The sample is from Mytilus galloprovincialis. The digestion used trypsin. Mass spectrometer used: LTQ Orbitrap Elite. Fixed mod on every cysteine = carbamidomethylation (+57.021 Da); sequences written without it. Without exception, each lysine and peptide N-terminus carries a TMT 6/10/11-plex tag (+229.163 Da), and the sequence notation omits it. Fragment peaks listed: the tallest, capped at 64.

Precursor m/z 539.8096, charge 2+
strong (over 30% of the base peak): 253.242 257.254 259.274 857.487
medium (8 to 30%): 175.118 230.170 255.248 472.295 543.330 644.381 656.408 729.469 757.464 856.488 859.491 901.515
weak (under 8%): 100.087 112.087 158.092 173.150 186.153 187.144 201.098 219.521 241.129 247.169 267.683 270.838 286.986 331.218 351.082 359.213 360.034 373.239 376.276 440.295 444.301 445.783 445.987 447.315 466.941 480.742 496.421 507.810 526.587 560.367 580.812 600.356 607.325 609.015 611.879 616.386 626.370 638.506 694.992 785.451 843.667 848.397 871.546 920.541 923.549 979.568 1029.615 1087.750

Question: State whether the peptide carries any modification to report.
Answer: Yes, the peptide has oxidation on M6.

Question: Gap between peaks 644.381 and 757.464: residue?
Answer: A difference of 113.083 is observed; it matches leucine or isoleucine (L/I), residue mass 113.084.

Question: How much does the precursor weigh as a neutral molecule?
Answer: Using (m/z − 1.00728) × 2, the mass is 1077.605 Da.

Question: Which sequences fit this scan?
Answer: ELATIM[+15.9949]R
Reliability: 0.98

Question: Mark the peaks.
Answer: immonium R-17 = 112.087, y1-17 = 158.092, y1 = 175.118, whole tag = 230.170, a1 = 331.218, b1 = 359.213, a2 = 444.301, b2 = 472.295, parent-64(2+) = 507.810, b3 = 543.330, y5 = 607.325, a4 = 616.386, b4-18 = 626.370, b4 = 644.381, y6-64 = 656.408, a5 = 729.469, b5 = 757.464

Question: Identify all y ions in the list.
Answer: y1 and y5.